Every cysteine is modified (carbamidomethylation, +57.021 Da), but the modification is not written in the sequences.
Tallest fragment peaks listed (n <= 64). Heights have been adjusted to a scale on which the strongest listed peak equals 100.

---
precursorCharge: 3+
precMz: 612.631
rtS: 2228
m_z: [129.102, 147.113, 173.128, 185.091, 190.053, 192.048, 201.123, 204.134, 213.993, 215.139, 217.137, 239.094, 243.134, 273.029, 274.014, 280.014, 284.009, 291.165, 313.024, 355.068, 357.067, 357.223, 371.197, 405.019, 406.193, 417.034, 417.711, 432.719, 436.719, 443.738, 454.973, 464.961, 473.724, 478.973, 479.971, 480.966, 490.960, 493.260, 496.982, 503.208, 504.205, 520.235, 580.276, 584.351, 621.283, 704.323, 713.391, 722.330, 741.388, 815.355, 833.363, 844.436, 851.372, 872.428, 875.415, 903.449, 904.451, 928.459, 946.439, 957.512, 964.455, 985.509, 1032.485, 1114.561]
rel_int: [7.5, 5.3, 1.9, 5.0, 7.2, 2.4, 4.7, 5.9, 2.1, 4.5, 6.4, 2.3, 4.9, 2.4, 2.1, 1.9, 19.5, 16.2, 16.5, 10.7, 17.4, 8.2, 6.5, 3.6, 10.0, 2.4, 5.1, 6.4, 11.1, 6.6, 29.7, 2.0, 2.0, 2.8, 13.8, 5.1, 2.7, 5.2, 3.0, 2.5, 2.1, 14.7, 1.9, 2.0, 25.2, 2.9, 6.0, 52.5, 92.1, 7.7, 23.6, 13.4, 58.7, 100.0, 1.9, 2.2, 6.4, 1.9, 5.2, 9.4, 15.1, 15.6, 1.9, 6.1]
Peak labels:
| m/z | ion |
|---|---|
| 147.11 | y1 +K |
| 204.13 | y2 +G |
| 291.17 | y3 +S |
| 406.19 | y4 +D |
| 520.24 | y5 +N |
| 621.28 | y6 +T |
| 722.33 | y7 +T |
| 851.37 | y8 +E |
| 964.46 | y9 +I |
| 201.12 | b2 +SL |
| 357.22 | b3 +R |
| 741.39 | b7 |
| 371.20 | b7 2+ |
| 872.43 | b8 +M |
| 436.72 | b8 2+ |
| 985.51 | b9 +I |
| 493.26 | b9 2+ |
| 1114.56 | b10 +E |
| 129.10 | y1-H2O |
| 503.21 | y5-NH3 |
| 704.32 | y7-H2O |
| 833.36 | y8-H2O |
| 946.44 | y9-H2O |
| 473.72 | y9-H2O 2+ |
| 173.13 | a2 |
| 713.39 | a7 |
| 844.44 | a8 |
| 957.51 | a9 |
| 185.09 | internal PS |
| 215.14 | internal IE-CO |
| 243.13 | internal IE |
Call: SLRPSAEMIETTNDSGK
Estimated probability: 0.99
Alternative assignments: none close
Modified residues: none; Formula: C74H126N22O30S; Explained intensity: 73%; Backbone bonds with an ion: 12 of 16; Species: Homo sapiens; Neutral mass: 1834.871 Da

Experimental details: The sample material stems from Homo sapiens. Proteins were subjected to digestion with trypsin. Fragmentation = HCD.